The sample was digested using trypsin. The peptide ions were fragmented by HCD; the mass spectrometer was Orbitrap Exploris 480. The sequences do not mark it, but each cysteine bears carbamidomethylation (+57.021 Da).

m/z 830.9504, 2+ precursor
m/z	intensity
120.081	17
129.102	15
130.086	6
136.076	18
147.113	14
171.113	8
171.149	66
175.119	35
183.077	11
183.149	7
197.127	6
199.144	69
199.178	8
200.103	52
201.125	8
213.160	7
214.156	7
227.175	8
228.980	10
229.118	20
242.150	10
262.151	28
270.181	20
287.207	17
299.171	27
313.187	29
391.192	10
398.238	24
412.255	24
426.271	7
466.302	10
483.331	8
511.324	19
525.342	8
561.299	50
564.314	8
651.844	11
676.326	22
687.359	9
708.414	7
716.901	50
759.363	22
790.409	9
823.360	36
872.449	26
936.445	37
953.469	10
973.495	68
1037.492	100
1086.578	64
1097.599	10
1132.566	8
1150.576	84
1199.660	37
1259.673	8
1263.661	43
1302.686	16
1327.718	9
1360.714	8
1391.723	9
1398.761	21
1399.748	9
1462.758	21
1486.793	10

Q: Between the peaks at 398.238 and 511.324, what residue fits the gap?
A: For a gap of 113.086, the match is leucine or isoleucine (L/I), with residue mass 113.084.

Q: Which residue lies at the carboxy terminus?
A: R, that is, arginine.

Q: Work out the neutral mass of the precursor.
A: The m/z less the proton mass (1.00728), all multiplied by 2, is 1659.886 Da.

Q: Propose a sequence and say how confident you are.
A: VVAQLLTLM[Oxidation]DGLESR
Confidence: firm, 99%

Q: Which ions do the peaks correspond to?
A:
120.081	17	none
129.102	15	none
130.086	6	none
136.076	18	none
147.113	14	none
171.113	8	int. VA
171.149	66	a2
175.119	35	y1
183.077	11	none
183.149	7	none
197.127	6	none
199.144	69	b2
199.178	8	int. LL-CO
200.103	52	int. AQ
201.125	8	none
213.160	7	none
214.156	7	int. QL-CO
227.175	8	int. LL
228.980	10	none
229.118	20	none
242.150	10	int. QL
262.151	28	y2
270.181	20	b3
287.207	17	none
299.171	27	int. VAQ
313.187	29	int. AQL
391.192	10	y3
398.238	24	b4
412.255	24	int. VAQL
426.271	7	int. AQLL
466.302	10	none
483.331	8	a5
511.324	19	b5
525.342	8	none
561.299	50	y5
564.314	8	none
651.844	11	none
676.326	22	y6
687.359	9	y12-H2O 2+
708.414	7	none
716.901	50	none
759.363	22	y7-CH4SO
790.409	9	none
823.360	36	y7
872.449	26	y8-CH4SO
936.445	37	y8
953.469	10	none
973.495	68	y9-CH4SO
1037.492	100	y9
1086.578	64	y10-CH4SO
1097.599	10	none
1132.566	8	y10-H2O
1150.576	84	y10
1199.660	37	y11-CH4SO
1259.673	8	none
1263.661	43	y11
1302.686	16	none
1327.718	9	y12-CH4SO
1360.714	8	none
1391.723	9	y12
1398.761	21	y13-CH4SO
1399.748	9	b13
1462.758	21	y13
1486.793	10	b14

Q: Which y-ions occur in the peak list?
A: y1, y2, y3, y5, y6, y7, y8, y9, y10, y11, y12 and y13.

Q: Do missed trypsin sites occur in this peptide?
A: Zero missed sites.

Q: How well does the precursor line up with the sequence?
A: We calculate m/z 830.9506, so the error is -0.2 ppm.

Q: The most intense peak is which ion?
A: m/z 1037.492 corresponds to y9, i.e. the last 9 residues (TLMDGLESR), charge 1+.